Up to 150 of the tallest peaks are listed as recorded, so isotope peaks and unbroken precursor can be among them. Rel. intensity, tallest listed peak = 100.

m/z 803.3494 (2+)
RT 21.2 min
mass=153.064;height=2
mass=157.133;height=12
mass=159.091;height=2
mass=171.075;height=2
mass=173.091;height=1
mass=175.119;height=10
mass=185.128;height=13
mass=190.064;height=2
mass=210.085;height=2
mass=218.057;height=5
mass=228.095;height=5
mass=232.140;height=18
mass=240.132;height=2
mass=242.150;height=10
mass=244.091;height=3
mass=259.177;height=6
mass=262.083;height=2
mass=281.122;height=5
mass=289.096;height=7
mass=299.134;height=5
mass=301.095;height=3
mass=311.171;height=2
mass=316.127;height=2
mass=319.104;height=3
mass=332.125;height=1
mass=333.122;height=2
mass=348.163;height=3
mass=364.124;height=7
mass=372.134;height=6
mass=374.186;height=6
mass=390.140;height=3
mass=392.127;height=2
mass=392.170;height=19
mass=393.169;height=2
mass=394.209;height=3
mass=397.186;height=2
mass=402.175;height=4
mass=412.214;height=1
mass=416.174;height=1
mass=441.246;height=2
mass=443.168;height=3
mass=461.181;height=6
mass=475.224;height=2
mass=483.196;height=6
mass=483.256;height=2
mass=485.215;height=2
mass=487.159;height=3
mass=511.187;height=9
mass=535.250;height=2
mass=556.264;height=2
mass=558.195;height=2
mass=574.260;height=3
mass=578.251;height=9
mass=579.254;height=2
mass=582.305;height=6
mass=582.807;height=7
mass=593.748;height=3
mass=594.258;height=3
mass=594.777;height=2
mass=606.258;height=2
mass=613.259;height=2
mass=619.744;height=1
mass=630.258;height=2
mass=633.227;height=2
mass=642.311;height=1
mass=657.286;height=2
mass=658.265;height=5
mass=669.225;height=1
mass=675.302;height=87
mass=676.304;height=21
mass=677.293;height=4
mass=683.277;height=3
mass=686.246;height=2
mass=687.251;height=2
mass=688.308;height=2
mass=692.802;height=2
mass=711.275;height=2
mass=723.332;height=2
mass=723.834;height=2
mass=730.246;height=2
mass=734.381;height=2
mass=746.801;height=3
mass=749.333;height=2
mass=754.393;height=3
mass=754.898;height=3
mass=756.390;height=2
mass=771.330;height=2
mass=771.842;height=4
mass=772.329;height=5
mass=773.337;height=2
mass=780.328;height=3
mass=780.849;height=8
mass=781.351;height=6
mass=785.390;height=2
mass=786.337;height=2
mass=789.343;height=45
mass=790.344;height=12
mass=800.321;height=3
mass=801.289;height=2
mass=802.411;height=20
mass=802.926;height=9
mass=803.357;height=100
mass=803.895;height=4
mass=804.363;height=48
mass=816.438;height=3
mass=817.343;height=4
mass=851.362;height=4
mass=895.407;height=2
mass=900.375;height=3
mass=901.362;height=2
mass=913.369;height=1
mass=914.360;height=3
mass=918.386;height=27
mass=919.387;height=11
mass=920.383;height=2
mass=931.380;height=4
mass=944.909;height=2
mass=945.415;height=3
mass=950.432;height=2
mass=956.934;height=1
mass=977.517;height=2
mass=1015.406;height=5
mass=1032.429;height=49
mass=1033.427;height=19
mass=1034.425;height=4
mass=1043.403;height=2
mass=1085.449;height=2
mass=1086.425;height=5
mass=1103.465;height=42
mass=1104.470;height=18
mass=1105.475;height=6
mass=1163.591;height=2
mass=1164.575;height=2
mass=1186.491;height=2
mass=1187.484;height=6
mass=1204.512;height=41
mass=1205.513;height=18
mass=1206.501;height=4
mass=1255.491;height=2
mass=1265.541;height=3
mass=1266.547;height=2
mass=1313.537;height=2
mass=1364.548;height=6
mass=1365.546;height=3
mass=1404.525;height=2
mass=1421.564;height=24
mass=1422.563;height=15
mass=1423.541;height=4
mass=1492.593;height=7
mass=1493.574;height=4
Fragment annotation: 675.302 y5, 1032.429 y8, 789.343 y6, 1103.465 y9, 1204.512 y10, 918.386 y7, 1421.564 y12, 676.304 y5 M+1, 392.170 y3, 1033.427 y8 M+1, 1205.513 y10 M+1, 1104.470 y9 M+1, 232.140 y2, 1422.563 y12 M+1, 185.128 b2, 790.344 y6 M+1, 157.133 a2, 919.387 y7 M+1, 175.119 y1, 242.150 b3, 578.251 y4, 1492.593 y13, 289.096 int(AGC[Carbamidomethyl]), 1364.548 y11, 374.186 a4, 1105.475 y9 M+2, 1187.484 y10-NH3, 1015.406 y8-NH3, 218.057 int(GC[Carbamidomethyl]), 1034.425 y8 M+2, 402.175 b4, 817.343 b8, 900.375 y7-H2O, 301.095 int(GC[Carbamidomethyl]T-H2O), 593.748 y10-H2O 2+, 800.321 b8-NH3, 244.091 int(NE), 390.140 int(AGC[Carbamidomethyl]T), 574.260 b6, 914.360 b9-NH3, 319.104 int(GC[Carbamidomethyl]T), 1365.546 y11 M+1, 746.801 y13 2+, 190.064 int(GC[Carbamidomethyl]-CO), 1404.525 y12-NH3, 688.308 b7, 920.383 y7 M+2, 1085.449 y9-H2O, 393.169 y3 M+1, 159.091 imm W, 1186.491 y10-H2O, 579.254 y4 M+1, 901.362 y7-NH3, 262.083 int(C[Carbamidomethyl]T), 485.215 b5-H2O, 333.122 int(C[Carbamidomethyl]TA), 173.091 int(TA), 416.174 int(TANE)
Top hit: IAGC[Carbamidomethyl]TANENPWC[Carbamidomethyl]GR (confidence 99%)
Modifications: carbamidomethylation on C4 and carbamidomethylation on C12
Error: +1.2 ppm
Matched intensity: 59%
Cleavages seen: 13 of 13
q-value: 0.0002
Residues the ladder does not order: none

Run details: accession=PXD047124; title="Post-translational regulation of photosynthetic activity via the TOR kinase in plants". Species of origin: Nicotiana benthamiana. Agroinfiltrated leaves; biotin-labelled proteins enriched on streptavidin beads, or GFP-fusions immunoprecipitated with anti-GFP nanobody beads; on-bead or S-trap trypsin digestion; C18 nanoLC, Q Exactive Plus positive mode, top-10 DDA. Sample conditions: material: leaf. The peptides result from digestion with trypsin. The experiment used HCD for fragmentation.